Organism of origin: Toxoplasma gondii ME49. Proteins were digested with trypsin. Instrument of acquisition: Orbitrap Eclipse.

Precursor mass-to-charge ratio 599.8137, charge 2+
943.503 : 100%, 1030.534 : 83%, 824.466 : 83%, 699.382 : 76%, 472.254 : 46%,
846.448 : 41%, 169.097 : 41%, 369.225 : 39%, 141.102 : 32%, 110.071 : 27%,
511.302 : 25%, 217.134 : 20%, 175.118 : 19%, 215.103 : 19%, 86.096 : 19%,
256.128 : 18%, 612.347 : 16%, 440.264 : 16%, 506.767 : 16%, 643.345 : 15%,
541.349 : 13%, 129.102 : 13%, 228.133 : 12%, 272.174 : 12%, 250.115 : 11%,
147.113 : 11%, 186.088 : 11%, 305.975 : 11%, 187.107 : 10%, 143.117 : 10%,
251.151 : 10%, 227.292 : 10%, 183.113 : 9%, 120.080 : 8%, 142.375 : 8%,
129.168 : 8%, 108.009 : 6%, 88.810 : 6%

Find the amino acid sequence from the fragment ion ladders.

The precursor at m/z 599.8137, charge 2+, has a neutral mass of 1197.613 Da.

y series (read from the C-terminus; start 19.018, water plus a proton):
y1 175.118: +156.100 = R
y2 272.174: +97.056 = P
y3 369.225: +97.051 = P
y4 440.264: +71.039 = A
y5 511.302: +71.038 = A
y6 612.347: +101.045 = T
y7 699.382: +87.035 = S
y8 846.448: +147.066 = F
y9 943.503: +97.055 = P
y10 1030.534: +87.031 = S
Intact peptide (MH+) less the final y ion: 168.09 = perhaps A + P (order unknown)

Take a proton (1.007) as the start and read the b series from the N-terminus:
b2 169.097: +168.090 = perhaps A + P (order unknown)
b3 256.128: +87.031 = S

That gives [168.090]SPFSTAAPPR; these steps do not settle the rest.

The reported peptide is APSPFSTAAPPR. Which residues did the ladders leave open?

Gap 168.090 -> AP (168.090)
Total: 1197.614 Da calculated, 1197.613 Da from the precursor.

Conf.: 99%
Explained peaks:
y9 943.503
y10 1030.534
y7 699.382
y9++ 472.254
y8 846.448
b2 169.097
y3 369.225
a2 141.102
y5 511.302
y1 175.118
b3 256.128
y6 612.347
y4 440.264
y10-H2O++ 506.767
a3 228.133
y2 272.174
immonium F 120.080